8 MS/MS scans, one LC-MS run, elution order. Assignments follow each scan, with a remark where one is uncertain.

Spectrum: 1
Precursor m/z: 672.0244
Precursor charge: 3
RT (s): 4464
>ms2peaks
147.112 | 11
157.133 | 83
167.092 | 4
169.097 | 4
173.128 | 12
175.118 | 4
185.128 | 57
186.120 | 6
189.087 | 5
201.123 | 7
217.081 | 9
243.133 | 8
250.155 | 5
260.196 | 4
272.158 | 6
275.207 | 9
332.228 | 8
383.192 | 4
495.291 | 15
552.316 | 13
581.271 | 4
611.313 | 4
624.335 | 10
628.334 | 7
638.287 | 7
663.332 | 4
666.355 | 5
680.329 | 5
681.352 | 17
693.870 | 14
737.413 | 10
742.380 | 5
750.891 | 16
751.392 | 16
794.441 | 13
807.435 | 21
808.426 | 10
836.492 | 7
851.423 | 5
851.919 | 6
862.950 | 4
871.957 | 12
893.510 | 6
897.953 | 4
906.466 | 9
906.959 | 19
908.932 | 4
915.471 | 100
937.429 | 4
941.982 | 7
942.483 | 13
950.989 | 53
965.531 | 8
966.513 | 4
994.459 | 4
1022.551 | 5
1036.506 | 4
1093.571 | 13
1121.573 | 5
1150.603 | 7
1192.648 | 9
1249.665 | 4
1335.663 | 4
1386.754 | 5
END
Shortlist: {"LASELNHVQEVLEGYK(+57.02)K": "50%", "LASELNHVQEVLE(+57.02)GYKK": "15%", "LASELNH(+57.02)VQEVLEGYKK": "10%", "something else": "25%"}
The doubt is over which residue is modified.
Assigned peaks, assuming the first: y15^2 = 915.47, a2 = 157.13, b2 = 185.13, y16^2 = 950.99, y13^2 = 807.44, y15-17^2 = 906.96, y5 = 681.35, b14-18^2 = 751.39, y12^2 = 750.89, y3 = 495.29, y11^2 = 693.87, y4 = 552.32, y6 = 794.44, y16-17^2 = 942.48, y14^2 = 871.96, y1 = 147.11, int SE = 217.08, y15-18^2 = 906.47, y2 = 332.23, int EL = 243.13, y16-18^2 = 941.98, b6 = 628.33, y9 = 1150.60, b3 = 272.16, y7 = 893.51, b10 = 1121.57, y12-17^2 = 742.38, int SE-28 = 189.09, y11 = 1386.75, p-17^3 = 666.36, y8 = 1022.55, b6-17 = 611.31, y10 = 1249.67, b7^2 = 383.19, y14-18^2 = 862.95

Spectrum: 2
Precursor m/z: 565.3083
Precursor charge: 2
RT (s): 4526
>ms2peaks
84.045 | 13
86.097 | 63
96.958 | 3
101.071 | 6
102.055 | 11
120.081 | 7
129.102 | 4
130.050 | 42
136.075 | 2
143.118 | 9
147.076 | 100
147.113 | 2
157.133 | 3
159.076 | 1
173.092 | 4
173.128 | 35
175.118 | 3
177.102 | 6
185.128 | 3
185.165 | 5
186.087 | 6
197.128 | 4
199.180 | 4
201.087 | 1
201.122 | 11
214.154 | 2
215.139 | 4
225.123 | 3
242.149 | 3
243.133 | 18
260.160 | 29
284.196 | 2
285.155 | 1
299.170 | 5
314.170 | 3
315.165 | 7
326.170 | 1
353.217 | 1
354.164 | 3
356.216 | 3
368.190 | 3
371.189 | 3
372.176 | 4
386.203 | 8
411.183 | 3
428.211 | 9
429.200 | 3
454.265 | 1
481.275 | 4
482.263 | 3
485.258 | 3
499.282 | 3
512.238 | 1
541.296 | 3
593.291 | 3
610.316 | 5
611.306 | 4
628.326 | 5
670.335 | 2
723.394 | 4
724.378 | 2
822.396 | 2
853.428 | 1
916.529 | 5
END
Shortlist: {"TVNALEIELQ": "99%"}
Assigned peaks: y1 = 147.08, L/I immonium = 86.10, y1-17 = 130.05, a2 = 173.13, y2 = 260.16, y2-17 = 243.13, E-18 immonium = 84.05, b2 = 201.12, E immonium = 102.06, int NALE = 428.21, b4 = 386.20, b3 = 315.17, Q immonium = 101.07, int NA = 186.09, int NAL = 299.17, b6-18 = 610.32, b6 = 628.33, b6-17 = 611.31, b7-18 = 723.39, y3-17 = 372.18, b5-18 = 481.28, int AL = 185.13, int LEI = 356.22, b4-18 = 368.19, y3-18 = 371.19, y4-17 = 485.26, y2-18 = 242.15, int ALE = 314.17, b5-17 = 482.26, int AL-28 = 157.13, b5 = 499.28, b7-17 = 724.38, b8-17 = 853.43, int VNA = 285.16

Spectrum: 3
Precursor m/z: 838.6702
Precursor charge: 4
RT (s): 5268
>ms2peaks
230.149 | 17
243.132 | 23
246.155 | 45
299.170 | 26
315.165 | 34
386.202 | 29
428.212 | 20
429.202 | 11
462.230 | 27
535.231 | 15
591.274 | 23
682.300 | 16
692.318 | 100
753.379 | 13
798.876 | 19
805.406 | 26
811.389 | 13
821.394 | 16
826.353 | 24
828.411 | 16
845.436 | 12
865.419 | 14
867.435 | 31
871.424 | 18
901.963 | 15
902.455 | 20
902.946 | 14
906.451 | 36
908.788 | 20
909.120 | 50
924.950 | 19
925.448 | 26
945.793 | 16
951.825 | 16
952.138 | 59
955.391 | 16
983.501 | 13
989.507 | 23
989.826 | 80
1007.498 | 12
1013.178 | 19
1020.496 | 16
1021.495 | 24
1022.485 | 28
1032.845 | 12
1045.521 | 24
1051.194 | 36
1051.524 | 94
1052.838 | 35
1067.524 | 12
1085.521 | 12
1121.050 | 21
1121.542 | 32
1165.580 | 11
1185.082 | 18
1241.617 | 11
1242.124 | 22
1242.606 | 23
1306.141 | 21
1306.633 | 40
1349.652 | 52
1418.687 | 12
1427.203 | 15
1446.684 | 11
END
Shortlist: {"TVNALEIELQAQH(+57.02)NLRDSLENTLTESEAR": "70%", "something else": "30%"}
Assigned peaks: y6 = 692.32, y27^3 13C = 1051.52, y12 = 1349.65, y23^3 13C = 909.12, y2 = 246.16, y22^2 13C = 1306.63, y27^3 = 1051.19, y8 = 906.45, b3 = 315.17, y19^2 13C = 1121.54, y15^2 = 867.44, b4 = 386.20, y4 = 462.23, y7 = 805.41, int NAL = 299.17, b18^2 = 1045.52, y17^2 = 1021.50, int LE = 243.13, y25^3 = 989.51, y5 = 591.27, y21^2 13C = 1242.12, y22^2 = 1306.14, y19^2 = 1121.05, int NALE = 428.21, y23^3 = 908.79, y26^3 = 1013.18, y20^2 = 1185.08, y9 = 1020.50, y24^2 = 1427.20, y18^2 = 1085.52, y24-17^2 = 1418.69, y13-18 = 1446.68, y21^2 = 1241.62

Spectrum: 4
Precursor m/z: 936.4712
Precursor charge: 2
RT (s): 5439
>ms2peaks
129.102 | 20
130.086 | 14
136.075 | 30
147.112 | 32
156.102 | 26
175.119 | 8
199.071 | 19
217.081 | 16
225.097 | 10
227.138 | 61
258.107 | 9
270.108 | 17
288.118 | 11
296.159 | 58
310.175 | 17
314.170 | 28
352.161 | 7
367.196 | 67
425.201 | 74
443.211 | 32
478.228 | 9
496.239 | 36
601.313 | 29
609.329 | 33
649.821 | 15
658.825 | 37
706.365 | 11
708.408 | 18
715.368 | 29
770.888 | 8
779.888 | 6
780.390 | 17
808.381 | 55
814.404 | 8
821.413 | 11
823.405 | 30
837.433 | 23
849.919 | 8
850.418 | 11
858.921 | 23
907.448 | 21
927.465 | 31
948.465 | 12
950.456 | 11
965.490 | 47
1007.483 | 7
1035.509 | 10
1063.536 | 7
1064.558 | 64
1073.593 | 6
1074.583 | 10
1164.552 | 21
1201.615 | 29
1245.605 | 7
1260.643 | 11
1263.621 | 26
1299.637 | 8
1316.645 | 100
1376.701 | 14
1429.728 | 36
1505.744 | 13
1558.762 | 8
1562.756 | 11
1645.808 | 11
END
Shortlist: {"(+42.01)-LASELDHVQEVLEGYK": "80%", "something else": "20%"}
Assigned peaks: y11 = 1316.65, b4-18 = 425.20, y3 = 367.20, y9 = 1064.56, b2 = 227.14, b3-18 = 296.16, b7 = 808.38, y8 = 965.49, y11^2 = 658.83, y4 = 496.24, y12 = 1429.73, y1 = 147.11, b4 = 443.21, p-18^2 = 927.47, y14^2 = 823.41, Y immonium = 136.08, y10 = 1201.62, y10^2 = 601.31, y12^2 = 715.37, b3 = 314.17, b1 = 156.10, b11 = 1263.62, y15^2 = 858.92, y7 = 837.43, b8 = 907.45, b10 = 1164.55, y1-18 = 129.10, int SE-18 = 199.07, int ASE-18 = 270.11, y2 = 310.18, a7 = 780.39, int SE = 217.08, y11-18^2 = 649.82, b12 = 1376.70, y1-17 = 130.09, b13 = 1505.74, y8-17 = 948.47, b14 = 1562.76, y12-18^2 = 706.37, int ASE = 288.12, y15-17^2 = 850.42, y14 = 1645.81, b9 = 1035.51, int QE = 258.11, y4-18 = 478.23, y15-18^2 = 849.92, y13-18^2 = 770.89, y14-18^2 = 814.40, y13 = 1558.76, b11-18 = 1245.61, int DHV = 352.16, y13^2 = 779.89

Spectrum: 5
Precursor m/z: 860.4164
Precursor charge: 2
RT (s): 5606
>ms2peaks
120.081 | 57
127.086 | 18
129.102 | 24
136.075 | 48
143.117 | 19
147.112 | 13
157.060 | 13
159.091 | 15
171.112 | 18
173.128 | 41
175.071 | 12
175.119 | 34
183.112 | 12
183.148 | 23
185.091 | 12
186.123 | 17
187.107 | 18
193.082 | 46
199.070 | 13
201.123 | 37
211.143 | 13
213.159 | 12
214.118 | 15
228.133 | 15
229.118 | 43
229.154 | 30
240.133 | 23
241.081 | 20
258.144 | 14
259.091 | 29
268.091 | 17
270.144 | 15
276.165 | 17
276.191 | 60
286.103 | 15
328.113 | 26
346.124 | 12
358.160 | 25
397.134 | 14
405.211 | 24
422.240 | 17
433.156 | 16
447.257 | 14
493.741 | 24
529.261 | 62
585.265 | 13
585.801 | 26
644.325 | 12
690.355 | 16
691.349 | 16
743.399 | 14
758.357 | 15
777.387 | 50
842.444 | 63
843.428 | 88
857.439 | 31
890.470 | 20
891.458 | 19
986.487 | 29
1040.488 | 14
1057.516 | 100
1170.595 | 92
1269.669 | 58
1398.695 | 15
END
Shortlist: {"KSDLEANVEALVEESS": "99%"}
Assigned peaks: b10 = 1057.52, b11 = 1170.60, b10^2 = 529.26, b12 = 1269.67, y2 = 193.08, b8 = 857.44, b9 = 986.49, int EES-18 = 328.11, b11^2 = 585.80, int DLE = 358.16, b9^2 = 493.74, y4-18 = 433.16, b13-17^2 = 691.35, b7 = 758.36, b13 = 1398.70, b10-17 = 1040.49, b6 = 644.33, y2-18 = 175.07, int EES = 346.12

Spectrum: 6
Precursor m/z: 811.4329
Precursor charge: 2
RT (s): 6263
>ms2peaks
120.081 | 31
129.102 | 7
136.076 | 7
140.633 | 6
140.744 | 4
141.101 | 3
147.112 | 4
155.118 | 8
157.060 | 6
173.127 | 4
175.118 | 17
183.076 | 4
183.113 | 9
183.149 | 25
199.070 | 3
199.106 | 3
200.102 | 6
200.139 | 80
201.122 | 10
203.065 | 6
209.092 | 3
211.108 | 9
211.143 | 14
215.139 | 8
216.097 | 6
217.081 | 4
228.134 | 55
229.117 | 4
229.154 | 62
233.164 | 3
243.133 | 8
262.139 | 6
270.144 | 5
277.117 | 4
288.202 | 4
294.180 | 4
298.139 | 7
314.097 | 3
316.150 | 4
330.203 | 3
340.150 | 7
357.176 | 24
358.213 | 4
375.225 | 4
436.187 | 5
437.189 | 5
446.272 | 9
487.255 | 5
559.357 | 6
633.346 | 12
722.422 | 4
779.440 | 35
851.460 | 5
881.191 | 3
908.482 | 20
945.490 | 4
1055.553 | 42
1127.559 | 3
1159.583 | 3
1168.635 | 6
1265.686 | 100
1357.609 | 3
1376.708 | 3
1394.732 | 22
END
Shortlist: {"NIEPIFEGYISALR": "99%"}
Assigned peaks: y11 = 1265.69, a2 = 200.14, b2 = 228.13, y9 = 1055.55, y7 = 779.44, F immonium = 120.08, int PI-28 = 183.15, b3 = 357.18, y12 = 1394.73, y8 = 908.48, y1 = 175.12, int PI = 211.14, y11^2 = 633.35, int IS = 201.12, y4 = 446.27, b2-17 = 211.11, int IS-18 = 183.11, int IE-28 = 215.14, int IE = 243.13, b3-17 = 340.15, Y immonium = 136.08, y5 = 559.36, y10 = 1168.64, int EPIF = 487.26, int FE = 277.12, y6 = 722.42, int PIF = 358.21, int IS-28 = 173.13, y2 = 288.20, y12-18 = 1376.71

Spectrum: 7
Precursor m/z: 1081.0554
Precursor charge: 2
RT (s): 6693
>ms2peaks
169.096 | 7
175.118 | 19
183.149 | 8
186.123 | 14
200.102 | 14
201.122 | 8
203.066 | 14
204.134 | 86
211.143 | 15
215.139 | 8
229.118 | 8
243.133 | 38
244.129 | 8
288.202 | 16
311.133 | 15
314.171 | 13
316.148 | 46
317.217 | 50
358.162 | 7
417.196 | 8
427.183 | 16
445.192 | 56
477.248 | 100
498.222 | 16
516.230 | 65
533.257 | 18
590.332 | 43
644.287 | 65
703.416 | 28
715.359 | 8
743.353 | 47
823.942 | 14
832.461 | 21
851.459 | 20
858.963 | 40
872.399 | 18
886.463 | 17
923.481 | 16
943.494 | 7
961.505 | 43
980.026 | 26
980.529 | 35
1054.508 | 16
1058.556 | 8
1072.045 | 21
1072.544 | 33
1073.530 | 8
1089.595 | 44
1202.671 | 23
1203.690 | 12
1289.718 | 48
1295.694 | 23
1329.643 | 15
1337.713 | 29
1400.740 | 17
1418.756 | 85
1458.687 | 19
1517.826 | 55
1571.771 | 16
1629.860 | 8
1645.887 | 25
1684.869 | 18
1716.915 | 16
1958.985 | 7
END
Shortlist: no confident match

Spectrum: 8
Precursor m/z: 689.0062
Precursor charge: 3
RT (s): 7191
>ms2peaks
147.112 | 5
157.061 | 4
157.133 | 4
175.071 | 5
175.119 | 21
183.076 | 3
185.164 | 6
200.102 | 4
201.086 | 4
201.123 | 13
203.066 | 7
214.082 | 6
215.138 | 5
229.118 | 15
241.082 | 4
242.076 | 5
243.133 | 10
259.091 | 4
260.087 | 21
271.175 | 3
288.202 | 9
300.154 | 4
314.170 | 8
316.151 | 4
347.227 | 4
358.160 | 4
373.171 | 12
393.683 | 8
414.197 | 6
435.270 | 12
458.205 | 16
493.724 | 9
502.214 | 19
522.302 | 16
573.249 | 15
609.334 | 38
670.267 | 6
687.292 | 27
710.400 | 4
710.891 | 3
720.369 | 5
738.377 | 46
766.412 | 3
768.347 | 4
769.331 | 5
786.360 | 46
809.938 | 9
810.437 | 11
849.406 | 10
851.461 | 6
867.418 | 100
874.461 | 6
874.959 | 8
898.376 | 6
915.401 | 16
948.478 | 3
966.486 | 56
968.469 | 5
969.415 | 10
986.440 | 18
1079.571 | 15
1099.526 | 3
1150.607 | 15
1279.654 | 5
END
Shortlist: {"SD(+57.02)LEANVEALVEESSFLR": "40%", "(+57.02)-SDLEANVEALVEESSFLR": "25%", "something else": "35%"}
The doubt is over which residue is modified.
Assigned peaks, assuming the first: y7 = 867.42, y8 = 966.49, y6 = 738.38, b7 = 786.36, y5 = 609.33, b6 = 687.29, y1 = 175.12, b2 = 260.09, b4 = 502.21, b9 = 986.44, b8 = 915.40, y4 = 522.30, y9 = 1079.57, int VE = 229.12, b5 = 573.25, y10 = 1150.61, int VE-28 = 201.12, y3 = 435.27, b3 = 373.17, y7-18 = 849.41, b9-17 = 969.42, int LE = 243.13, y2 = 288.20, int LEA = 314.17, b6-17 = 670.27, b8-17 = 898.38, int EANV = 414.20, b2-18 = 242.08, y11 = 1279.65, int LE-28 = 215.14, b7-17 = 769.33, int SS = 175.07, y6-18 = 720.37, int EE = 259.09, int EA = 201.09, int SS-18 = 157.06, int VEE = 358.16, int VEA = 300.15, b7-18 = 768.35, int EE-18 = 241.08, b10 = 1099.53, y2-17 = 271.18, y8-18 = 948.48, int EA-18 = 183.08

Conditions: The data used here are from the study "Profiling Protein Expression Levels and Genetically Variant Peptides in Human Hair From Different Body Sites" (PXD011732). Taxonomy: Homo sapiens. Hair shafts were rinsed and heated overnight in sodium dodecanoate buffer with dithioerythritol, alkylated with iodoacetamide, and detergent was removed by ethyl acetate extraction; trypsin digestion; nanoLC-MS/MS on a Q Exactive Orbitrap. Cleaved with trypsin. The peptide ions were fragmented by HCD; the mass spectrometer was Q Exactive.